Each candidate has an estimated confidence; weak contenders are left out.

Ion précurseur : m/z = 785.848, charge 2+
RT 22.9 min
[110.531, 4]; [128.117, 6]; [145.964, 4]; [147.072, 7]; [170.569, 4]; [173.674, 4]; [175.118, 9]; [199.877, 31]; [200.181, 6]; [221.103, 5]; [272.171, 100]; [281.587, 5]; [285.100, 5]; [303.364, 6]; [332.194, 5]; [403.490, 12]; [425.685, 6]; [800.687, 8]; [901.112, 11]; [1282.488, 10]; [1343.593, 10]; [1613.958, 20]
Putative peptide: M[+15.9949]HGVNENTGEVDPR (prob. 60%); else none of these (prob. 40%)
Observed mass: 1569.681 Da
Identified fragments:
175.118 → y1
272.171 → y2
285.100 → b2
221.103 → b2-CH4SO
1282.488 → b12-NH3

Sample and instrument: The origin of the sample is Schistosoma mansoni. Sample details: material: esophageal fragment of adult worm; time: adult, 45 days after mouse infection. Proteolysis: trypsin. Data acquired on Q Exactive HF.